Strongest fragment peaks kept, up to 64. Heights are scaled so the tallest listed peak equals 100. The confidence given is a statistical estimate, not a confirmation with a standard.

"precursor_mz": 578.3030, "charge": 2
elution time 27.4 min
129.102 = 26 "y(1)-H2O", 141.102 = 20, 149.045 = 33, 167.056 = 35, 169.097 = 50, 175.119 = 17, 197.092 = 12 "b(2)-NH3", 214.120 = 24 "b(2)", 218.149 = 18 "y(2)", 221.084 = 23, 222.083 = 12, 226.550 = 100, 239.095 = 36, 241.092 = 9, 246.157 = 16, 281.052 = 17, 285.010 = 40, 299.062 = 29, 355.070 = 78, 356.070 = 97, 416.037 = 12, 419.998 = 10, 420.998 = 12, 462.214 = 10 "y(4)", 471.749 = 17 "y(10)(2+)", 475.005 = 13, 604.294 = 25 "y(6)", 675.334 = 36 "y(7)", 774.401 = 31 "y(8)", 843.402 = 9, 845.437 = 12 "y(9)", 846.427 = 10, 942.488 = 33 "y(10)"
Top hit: VNPAVAAAEDAK
Reliability: firm
Lower-ranked matches: none in contention
Mods: none
Formula: C49H82N14O18
Stretches of unproven order: V1-N2, E9-D10, A11-K12

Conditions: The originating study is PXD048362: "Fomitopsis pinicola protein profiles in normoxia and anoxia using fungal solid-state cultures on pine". Sample from Fomitopsis pinicola. Proteolytic enzyme: trypsin. The instrument in this experiment was Orbitrap Exploris 480.